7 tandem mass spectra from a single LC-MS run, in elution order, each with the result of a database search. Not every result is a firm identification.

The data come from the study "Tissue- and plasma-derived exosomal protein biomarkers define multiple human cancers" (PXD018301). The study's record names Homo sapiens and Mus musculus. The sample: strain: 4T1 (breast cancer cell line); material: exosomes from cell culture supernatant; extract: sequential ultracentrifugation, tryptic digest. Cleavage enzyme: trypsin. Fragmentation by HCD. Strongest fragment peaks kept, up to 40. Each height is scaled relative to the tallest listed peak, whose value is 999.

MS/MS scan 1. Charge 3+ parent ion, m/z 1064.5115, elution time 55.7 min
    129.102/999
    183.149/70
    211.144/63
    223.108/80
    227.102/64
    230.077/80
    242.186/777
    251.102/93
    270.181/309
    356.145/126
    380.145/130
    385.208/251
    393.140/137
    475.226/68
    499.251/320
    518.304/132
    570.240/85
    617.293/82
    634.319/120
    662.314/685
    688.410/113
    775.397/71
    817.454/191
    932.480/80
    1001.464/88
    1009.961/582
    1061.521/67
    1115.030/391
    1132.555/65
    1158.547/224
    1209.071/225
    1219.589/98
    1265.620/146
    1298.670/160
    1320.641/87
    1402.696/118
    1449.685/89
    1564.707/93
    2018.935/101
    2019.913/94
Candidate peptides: {"[Carbamidomethyl]-VLDNYLTSPLPEEVDETSAEDEGISQRK": "leaning"}
Fragment ions:
a1	129.10
PL-CO internal	183.15
PL internal	211.14
PE internal	227.10
DN internal	230.08
a2	242.19
b2	270.18
PEE internal	356.15
b3	385.21
DNY internal	393.14
b4	499.25
y4	518.30
PEEVD internal	570.24
a5	634.32
b5	662.31
y6	688.41
b6	775.40
y7	817.45
y8	932.48
y18^2	1009.96
y9	1061.52
y20^2	1115.03
y10	1132.56
y21^2	1158.55
y22^2	1209.07
y11	1219.59
y23^2	1265.62
y12	1320.64
y13	1449.69
y14	1564.71

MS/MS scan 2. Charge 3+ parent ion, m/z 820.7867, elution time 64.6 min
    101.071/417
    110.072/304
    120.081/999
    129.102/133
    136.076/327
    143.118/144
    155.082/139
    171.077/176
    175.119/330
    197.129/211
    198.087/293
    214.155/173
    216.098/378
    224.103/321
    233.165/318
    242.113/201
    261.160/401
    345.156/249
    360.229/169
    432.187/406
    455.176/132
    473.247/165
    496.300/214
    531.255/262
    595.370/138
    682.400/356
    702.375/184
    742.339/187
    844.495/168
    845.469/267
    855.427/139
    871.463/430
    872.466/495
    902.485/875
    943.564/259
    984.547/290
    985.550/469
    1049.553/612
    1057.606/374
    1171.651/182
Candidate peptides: {"FLVVK[Carbamidomethyl]EAVNPGSLFGYSVALHR": "tentative", "FLVVKE[Carbamidomethyl]AVNPGSLFGYSVALHR": "doubtful"}
Localization is not certain.
Fragment ions (best match):
immonium H	110.07
immonium F	120.08
immonium Y	136.08
PG internal	155.08
y1	175.12
PGS-H2O internal	224.10
a2	233.17
PGS internal	242.11
b2	261.16
b3	360.23
y4	496.30
y5	595.37
y6	682.40
y13^2	702.38
b7	844.50
y7	845.47
y8	902.49
b8	943.56
y9	1049.55
b9	1057.61

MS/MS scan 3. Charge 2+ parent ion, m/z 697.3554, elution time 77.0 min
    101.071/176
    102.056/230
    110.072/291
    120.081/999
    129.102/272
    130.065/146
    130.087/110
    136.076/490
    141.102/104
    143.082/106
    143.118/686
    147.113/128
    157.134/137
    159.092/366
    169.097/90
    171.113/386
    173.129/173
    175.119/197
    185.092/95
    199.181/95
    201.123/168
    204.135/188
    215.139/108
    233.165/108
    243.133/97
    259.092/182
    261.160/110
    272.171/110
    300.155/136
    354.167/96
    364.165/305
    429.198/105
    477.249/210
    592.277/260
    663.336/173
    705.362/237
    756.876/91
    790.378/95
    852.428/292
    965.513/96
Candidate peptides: no peptide assigned

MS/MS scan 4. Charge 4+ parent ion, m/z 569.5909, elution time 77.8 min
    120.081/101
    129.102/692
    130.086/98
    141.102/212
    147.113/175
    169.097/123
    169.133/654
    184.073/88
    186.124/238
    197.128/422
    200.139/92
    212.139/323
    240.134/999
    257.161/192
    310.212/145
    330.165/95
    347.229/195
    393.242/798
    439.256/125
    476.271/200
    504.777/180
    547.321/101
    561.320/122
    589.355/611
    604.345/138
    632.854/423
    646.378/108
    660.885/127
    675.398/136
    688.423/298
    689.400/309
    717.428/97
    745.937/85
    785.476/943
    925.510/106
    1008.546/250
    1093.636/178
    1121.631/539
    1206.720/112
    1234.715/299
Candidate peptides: {"[Carbamidomethyl]-AKPVLEDLRQGLLPVLESLK": "doubtful", "AK[Carbamidomethyl]PVLEDLRQGLLPVLESLK": "doubtful"}
Localization is not certain.
Fragment ions (best match):
b2-H2O^2	120.08
y1-H2O	129.10
y1-NH3	130.09
y1	147.11
b3-NH3^2	169.10
PV-CO internal	169.13
PV internal	197.13
b2-NH3	240.13
b2	257.16
PVL internal	310.21
LES internal	330.17
y3	347.23
y7^2	393.24
PVLE internal	439.26
y4	476.27
y5	589.36
b10^2	604.35
b11^2	632.85
y6	688.42
b12^2	689.40
b13^2	745.94
y7	785.48

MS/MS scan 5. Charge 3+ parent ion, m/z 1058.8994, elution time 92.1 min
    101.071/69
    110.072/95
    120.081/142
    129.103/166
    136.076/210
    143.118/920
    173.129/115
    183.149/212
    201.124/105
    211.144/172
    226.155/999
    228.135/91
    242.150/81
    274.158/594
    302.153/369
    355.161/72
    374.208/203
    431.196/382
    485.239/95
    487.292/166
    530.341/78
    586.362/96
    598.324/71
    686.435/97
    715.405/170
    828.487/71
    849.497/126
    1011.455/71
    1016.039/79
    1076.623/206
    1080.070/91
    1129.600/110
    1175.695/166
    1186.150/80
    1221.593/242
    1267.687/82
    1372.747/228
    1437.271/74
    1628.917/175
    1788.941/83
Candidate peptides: {"[Carbamidomethyl]-LMEPIYLVEIQC[Carbamidomethyl]PEQVVGGIYGVLNRK": "tentative", "LM[Carbamidomethyl]EPIYLVEIQC[Carbamidomethyl]PEQVVGGIYGVLNRK": "doubtful"}
Localization is not certain.
Fragment ions (best match):
immonium Q	101.07
y1-H2O	129.10
immonium Y	136.08
a1	143.12
PI-CO internal	183.15
PI internal	211.14
QV internal	228.14
IQ internal	242.15
a2	274.16
b2	302.15
PEQ internal	355.16
PIY internal	374.21
b3	431.20
PIYL internal	487.29
y4	530.34
PIYLV internal	586.36
y6	686.44
PIYLVE internal	715.41
y7	849.50
y10	1076.62
y19^2	1080.07
y20^2	1129.60
y11	1175.70
y21^2	1186.15
y22^2	1267.69
y24^2	1372.75
y25^2	1437.27
y15	1628.92
y16	1788.94

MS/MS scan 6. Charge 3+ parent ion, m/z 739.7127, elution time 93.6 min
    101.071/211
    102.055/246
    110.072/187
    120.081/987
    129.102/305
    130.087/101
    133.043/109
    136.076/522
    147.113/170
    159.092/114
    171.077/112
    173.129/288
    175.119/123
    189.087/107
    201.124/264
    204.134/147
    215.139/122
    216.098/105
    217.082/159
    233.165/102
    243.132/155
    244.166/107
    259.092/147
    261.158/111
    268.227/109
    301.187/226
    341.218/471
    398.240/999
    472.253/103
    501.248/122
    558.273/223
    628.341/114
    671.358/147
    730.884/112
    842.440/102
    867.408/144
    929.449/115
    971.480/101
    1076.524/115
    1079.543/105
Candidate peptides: unknown

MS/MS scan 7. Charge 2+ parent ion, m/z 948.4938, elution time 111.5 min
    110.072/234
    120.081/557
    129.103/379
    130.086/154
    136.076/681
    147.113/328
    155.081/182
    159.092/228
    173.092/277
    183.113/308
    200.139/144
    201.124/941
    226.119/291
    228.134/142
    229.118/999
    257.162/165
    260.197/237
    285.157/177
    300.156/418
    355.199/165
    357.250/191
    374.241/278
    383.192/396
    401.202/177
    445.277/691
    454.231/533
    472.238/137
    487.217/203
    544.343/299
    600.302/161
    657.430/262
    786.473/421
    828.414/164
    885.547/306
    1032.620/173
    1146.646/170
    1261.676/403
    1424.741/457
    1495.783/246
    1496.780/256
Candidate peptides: {"N[Deamidated]LATAYDNFVELVANLK": "confident"}
Fragment ions:
immonium F	120.08
y1-H2O	129.10
y1-NH3	130.09
immonium Y	136.08
y1	147.11
AT-H2O internal	155.08
AT internal	173.09
NL-CO internal	200.14
a2	201.12
NL internal	228.13
b2	229.12
y2	260.20
VAN internal	285.16
b3	300.16
y3	374.24
b4-H2O	383.19
b4	401.20
y4	445.28
b5-H2O	454.23
b5	472.24
y5	544.34
y6	657.43
y7	786.47
y8	885.55
y9	1032.62
y10	1146.65
y11	1261.68
y12	1424.74
y13	1495.78
y13 isotope	1496.78